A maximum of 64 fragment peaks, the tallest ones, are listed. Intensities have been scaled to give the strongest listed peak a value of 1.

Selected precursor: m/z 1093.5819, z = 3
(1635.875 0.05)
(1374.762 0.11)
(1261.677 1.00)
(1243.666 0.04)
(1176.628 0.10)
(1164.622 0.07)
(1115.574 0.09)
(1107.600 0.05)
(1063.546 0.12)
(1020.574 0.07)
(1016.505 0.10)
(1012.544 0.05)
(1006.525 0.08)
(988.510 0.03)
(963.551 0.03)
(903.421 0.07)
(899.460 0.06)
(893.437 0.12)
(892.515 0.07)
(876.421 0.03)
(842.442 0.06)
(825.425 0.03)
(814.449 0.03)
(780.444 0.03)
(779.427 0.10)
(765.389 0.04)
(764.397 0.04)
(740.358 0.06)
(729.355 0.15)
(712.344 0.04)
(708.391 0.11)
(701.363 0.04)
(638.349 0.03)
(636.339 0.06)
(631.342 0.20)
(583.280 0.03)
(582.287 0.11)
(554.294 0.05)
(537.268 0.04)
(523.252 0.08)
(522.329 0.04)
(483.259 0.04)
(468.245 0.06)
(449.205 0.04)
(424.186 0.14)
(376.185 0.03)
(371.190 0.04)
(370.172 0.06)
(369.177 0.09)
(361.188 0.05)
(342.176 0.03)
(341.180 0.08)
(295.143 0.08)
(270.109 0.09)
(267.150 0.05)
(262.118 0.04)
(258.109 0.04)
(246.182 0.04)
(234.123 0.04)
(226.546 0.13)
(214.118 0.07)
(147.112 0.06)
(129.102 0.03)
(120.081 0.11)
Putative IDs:
- FFEVLQEIGLPDGVVNFLPGSGALAGEYLVK - 99%
Mods: none
Calculated mass: 3277.7275 Da
Bonds covered: 22 of 30
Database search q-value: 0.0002
Protein: L-glutamate gamma-semialdehyde dehydrogenase (Ferpe_1995, H9UEV0)
Taxon: Fervidobacterium pennivorans
Observed mass: 3277.724 Da
Interpreted peaks: {"147.11": "y1", "246.18": "y2", "522.33": "y4", "708.39": "y6", "779.43": "y7", "892.52": "y8", "963.55": "y9", "1020.57": "y10", "1107.60": "y11", "1164.62": "y12", "1261.68": "y13", "631.34": "y13^2", "1374.76": "y14", "1635.88": "y16", "295.14": "b2", "424.19": "b3", "523.25": "b4", "636.34": "b5", "764.40": "b6", "893.44": "b7", "1006.53": "b8", "1063.55": "b9", "1176.63": "b10", "129.10": "y1-H2O", "1243.67": "y13-H2O", "876.42": "b7-NH3", "988.51": "b8-H2O", "267.15": "a2", "214.12": "internal VN", "234.12": "internal NF-CO", "258.11": "internal QE", "262.12": "internal NF", "270.11": "internal PDG", "361.19": "internal VNF", "369.18": "internal PDGV", "370.17": "internal PGSGA", "371.19": "internal LQE", "376.19": "internal FEV", "468.25": "internal PDGVV", "483.26": "internal PGSGAL", "582.29": "internal PDGVVN", "120.08": "imm(F)"}

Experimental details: The sample derives from Fervidobacterium pennivorans DSM 9078. Experimental condition: strain: DSM 9078; genome: CP003260. The proteins had been digested by trypsin. Data were collected on Orbitrap Exploris 480.